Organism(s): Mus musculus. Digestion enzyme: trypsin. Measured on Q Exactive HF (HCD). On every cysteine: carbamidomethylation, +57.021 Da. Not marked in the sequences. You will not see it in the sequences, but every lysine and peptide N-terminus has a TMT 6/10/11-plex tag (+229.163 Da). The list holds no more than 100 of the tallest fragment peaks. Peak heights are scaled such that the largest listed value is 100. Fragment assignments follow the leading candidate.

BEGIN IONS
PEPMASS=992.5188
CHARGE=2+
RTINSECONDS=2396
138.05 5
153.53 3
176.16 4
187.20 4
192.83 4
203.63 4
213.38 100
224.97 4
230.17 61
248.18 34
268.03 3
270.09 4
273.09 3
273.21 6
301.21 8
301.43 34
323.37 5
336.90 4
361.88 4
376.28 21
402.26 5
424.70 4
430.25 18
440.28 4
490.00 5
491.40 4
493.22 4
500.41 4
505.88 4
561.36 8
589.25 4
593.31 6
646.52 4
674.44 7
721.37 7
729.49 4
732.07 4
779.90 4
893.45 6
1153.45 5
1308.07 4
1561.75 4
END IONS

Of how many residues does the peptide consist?
Residue count: 13.

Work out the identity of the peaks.
| m/z | ion |
|---|---|
| 376.28 | y1 |
| 561.36 | y3 |
| 674.44 | y4 |
| 301.21 | b1 |
| 430.25 | b2 |
| 593.31 | b3 |
| 721.37 | b4 |
| 893.45 | b6 |
| 273.21 | a1 |
| 402.26 | a2 |
| 230.17 | intact tag |

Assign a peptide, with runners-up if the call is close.
AEYQTACEQLGQK
Confidence in the match: confident
Other contenders: none

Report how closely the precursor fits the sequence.
Theoretical m/z = 992.5141, thus error = +4.7 ppm.

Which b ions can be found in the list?
b1, b2, b3, b4 and b6.

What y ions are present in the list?
y1, y3 and y4.